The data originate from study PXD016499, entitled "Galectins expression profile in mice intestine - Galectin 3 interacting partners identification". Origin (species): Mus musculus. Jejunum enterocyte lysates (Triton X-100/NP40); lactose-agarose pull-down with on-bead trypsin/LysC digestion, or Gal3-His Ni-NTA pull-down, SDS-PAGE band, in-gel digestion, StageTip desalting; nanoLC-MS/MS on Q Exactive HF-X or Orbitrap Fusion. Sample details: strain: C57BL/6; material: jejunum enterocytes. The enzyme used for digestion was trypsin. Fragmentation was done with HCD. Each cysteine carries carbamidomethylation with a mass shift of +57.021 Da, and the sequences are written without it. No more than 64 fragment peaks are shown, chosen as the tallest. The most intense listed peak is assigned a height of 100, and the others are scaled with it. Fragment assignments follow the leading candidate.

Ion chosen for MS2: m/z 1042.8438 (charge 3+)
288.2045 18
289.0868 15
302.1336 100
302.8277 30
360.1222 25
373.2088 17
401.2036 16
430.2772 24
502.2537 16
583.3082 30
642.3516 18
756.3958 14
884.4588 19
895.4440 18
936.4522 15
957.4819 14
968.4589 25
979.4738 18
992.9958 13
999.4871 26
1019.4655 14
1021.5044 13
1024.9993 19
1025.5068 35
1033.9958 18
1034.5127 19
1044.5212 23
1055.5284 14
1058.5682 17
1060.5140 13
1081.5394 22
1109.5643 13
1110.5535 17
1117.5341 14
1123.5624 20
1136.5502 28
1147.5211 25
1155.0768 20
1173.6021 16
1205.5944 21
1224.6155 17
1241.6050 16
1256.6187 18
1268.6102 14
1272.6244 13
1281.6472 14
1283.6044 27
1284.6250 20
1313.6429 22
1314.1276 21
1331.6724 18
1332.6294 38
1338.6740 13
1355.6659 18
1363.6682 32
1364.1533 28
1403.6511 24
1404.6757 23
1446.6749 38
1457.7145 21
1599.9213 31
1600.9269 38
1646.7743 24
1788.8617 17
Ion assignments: y(2) (288.2045); y(4) (430.2772); y(6) (642.3516); y(7) (756.3958); y(8) (884.4588); y(9) (999.4871); y(10) (1136.5502); y(11) (1283.6044); y(12) (1446.6749); y(14) (1646.7743); y(16) (1788.8617); y(17)^2 (968.4589); y(18)^2 (1024.9993); y(19)^2 (1081.5394); y(20)^2 (1155.0768); y(21)^2 (1205.5944); y(24)^2 (1363.6682); b(3) (302.1336); b(4) (401.2036); b(5) (502.2537); b(12) (1338.6740); y(17)-CH4SO^2 (936.4522); y(18)-CH4SO^2 (992.9958); y(24)-CH4SO^2 (1331.6724); y(25)-NH3^2 (1404.6757); b(10)-H2O (1060.5140); b(11)-H2O (1173.6021); b(19)-H2O^2 (1055.5284); a(4) (373.2088); y(18)^2 13C (1025.5068)
Rank 1: SVDVTNTTFLLM[Oxidation]AASIYFHDQNPDAALR
Est. probability: 99%
Calculated mass: 3125.5128 Da; Precursor error: -1.0 ppm; Matched intensity: 50%; Cleavages seen: 19 of 27; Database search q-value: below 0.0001; Protein: Coatomer subunit epsilon (Cope, O89079); Protein positions: 111-138; Species: Mus musculus